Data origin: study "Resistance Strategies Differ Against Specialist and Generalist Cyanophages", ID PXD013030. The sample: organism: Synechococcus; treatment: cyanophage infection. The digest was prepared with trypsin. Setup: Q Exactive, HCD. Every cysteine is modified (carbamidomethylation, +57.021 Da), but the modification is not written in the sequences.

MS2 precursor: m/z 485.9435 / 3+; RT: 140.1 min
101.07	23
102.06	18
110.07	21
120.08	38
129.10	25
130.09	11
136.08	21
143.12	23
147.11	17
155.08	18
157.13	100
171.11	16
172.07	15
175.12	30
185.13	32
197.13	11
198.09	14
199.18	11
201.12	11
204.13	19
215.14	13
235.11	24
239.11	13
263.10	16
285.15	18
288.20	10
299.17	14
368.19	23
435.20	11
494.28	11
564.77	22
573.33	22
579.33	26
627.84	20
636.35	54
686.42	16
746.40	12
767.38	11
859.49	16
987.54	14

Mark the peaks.
101.07 imm Q, 129.10 y1-H2O, 130.09 y1-NH3, 143.12 int. GI-CO, 147.11 y1, 157.13 a2, 171.11 int. GI, 172.07 int. NG, 185.13 b2, 204.13 y2, 285.15 int. LNG, 299.17 b3, 494.28 y9++, 579.33 y11++, 627.84 y12-NH3++, 636.35 y12++, 746.40 y7, 859.49 y8, 987.54 y9

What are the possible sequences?
1) ALNGIQLDKDLAGK, very high, 99%